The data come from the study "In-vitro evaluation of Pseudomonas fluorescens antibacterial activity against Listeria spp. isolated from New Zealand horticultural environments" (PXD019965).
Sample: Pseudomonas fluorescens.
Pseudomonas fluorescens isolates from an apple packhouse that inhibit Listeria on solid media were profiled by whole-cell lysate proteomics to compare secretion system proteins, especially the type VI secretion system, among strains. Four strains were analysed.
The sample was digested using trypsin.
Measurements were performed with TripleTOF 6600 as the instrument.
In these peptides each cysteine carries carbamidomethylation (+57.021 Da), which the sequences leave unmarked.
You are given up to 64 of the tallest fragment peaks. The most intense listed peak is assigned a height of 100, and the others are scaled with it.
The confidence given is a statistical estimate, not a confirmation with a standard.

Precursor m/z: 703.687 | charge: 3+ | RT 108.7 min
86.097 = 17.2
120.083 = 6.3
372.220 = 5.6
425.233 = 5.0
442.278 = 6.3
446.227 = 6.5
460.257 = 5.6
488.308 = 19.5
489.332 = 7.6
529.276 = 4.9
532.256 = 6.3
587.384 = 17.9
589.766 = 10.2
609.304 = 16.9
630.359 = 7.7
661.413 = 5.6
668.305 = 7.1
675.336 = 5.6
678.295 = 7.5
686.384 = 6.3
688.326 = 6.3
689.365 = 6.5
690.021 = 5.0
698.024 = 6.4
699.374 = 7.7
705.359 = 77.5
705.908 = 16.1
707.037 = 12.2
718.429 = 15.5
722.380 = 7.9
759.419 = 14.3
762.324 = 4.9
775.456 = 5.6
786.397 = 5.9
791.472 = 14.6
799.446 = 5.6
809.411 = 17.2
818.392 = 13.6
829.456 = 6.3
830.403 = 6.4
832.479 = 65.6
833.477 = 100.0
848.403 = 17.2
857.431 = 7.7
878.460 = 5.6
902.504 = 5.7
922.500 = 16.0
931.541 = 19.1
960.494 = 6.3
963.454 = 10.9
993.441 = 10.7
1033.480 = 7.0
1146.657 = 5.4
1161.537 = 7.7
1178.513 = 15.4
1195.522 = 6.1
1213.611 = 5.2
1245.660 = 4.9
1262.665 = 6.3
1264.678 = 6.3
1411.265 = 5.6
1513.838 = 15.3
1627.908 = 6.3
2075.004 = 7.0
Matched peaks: 587.384 y(5), 718.429 y(6) +M, 832.479 y(7) +N, 931.541 y(8) +V, 678.295 b(7), 848.403 b(9) +AV, 1178.513 b(12) +DNT, 86.097 Imm-L/I
Suggested sequence: MGTGLAM(ox)AVDNTVNMVSLLR
Match probability: 0.60
Lower-ranked matches: M(ox)GTGLAMAVDNTVNMVSLLR, probability 0.30
Measured neutral mass: 2108.039 Da